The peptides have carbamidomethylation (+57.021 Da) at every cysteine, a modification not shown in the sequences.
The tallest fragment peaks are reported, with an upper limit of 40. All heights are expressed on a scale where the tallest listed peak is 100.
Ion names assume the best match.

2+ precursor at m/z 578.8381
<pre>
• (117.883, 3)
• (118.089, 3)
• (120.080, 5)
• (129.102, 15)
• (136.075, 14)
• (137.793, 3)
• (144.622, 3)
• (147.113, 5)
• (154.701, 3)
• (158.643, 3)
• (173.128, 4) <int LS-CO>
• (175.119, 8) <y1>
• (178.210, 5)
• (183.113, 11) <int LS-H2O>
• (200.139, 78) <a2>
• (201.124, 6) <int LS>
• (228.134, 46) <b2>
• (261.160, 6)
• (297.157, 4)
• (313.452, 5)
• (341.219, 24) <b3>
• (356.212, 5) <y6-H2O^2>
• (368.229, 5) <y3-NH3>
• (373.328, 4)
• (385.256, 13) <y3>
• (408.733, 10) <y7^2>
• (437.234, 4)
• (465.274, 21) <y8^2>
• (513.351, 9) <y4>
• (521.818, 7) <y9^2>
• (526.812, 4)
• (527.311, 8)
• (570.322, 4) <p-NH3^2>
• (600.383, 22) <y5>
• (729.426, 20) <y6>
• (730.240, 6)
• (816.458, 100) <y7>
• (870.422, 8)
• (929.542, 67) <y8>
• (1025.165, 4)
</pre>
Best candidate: NLLSESKPLR
Estimated probability: 99%
Mods: none; Formula: C50H89N15O16; Calculated mass: 1155.6612 Da; Share of listed intensity explained: 80%; Observed mass: 1155.662 Da

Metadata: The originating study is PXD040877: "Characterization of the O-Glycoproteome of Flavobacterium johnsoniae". This one is from Flavobacterium johnsoniae UW101. Sample details: strain: UW101; extract: SDS-PAGE gel bands, trypsin digest. Proteolysis: trypsin. Spectra were acquired on Orbitrap Fusion Lumos.